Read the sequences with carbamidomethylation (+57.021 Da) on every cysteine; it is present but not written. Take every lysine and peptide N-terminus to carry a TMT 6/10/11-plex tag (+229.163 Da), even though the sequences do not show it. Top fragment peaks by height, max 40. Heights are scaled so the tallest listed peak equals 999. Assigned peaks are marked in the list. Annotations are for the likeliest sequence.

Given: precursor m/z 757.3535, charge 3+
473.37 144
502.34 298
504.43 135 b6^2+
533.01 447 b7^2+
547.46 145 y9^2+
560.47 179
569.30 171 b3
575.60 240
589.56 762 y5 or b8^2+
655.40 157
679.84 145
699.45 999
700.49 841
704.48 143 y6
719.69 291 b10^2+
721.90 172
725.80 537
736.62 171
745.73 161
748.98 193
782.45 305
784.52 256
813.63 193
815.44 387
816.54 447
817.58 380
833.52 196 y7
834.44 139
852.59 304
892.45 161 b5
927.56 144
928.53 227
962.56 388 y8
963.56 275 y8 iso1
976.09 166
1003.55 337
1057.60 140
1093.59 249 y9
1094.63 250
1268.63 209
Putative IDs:
- HAMYCN(deam)GLMEEDTVLTR: 95%
Molecular formula: C92[13C]4H153N24[15N]O32S3
Calculated monoisotopic mass: 2269.0380 Da
Intensity explained: 29%
Bond coverage: 8 of 16
Precursor neutral mass: 2269.039 Da
Order not shown by the fragments: H1-M3, Y4-C5, D12-R17

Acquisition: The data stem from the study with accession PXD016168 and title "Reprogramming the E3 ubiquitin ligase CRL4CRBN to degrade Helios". The material is from Homo sapiens. The sample: run type: fraction series; strain: Jurkat; material: cells; health: T-cell acute lymphoblastic leukemia cell line; time: 4 hours; tmt channels: vehicle (DMSO) x3, ALV1 1 µM, ALV2 1 µM; fraction: 24. Digest: trypsin. These are CID spectra acquired on Orbitrap Fusion Lumos. Low-resolution MS/MS; allow 0.5 m/z on fragment masses.